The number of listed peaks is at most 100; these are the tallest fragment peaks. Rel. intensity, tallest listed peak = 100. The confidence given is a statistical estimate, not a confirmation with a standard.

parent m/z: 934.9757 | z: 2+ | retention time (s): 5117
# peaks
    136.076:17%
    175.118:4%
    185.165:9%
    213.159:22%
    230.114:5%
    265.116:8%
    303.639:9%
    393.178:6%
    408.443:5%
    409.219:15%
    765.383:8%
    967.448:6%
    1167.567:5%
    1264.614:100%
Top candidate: LVYTQPSLSDIQDYAR 90%
Modifications: none
Chemical formula: C83H129N21O28
Theoretical neutral mass: 1867.9316 Da
Explained intensity: 94%
Bonds covered: 7 of 15
Measured neutral mass: 1867.937 Da
Peak identities: 136.076 is immonium Y; 175.118 is y1; 185.165 is a2; 213.159 is b2; 230.114 is int(TQ); 265.116 is int(YT); 393.178 is int(YTQ); 409.219 is y3; 765.383 is y6; 967.448 is y8; 1167.567 is y10; 1264.614 is y11

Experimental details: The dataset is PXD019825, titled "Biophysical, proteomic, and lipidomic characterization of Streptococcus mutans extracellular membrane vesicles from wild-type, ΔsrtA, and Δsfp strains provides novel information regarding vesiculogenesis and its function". Sample origin: Streptococcus mutans serotype C. Conditions of this sample: material: cytoplasmic membrane; medium: Terleckyj defined medium; genotype: sfp deletion. Digestion protease: trypsin. For these measurements the instrument was Q Exactive HF.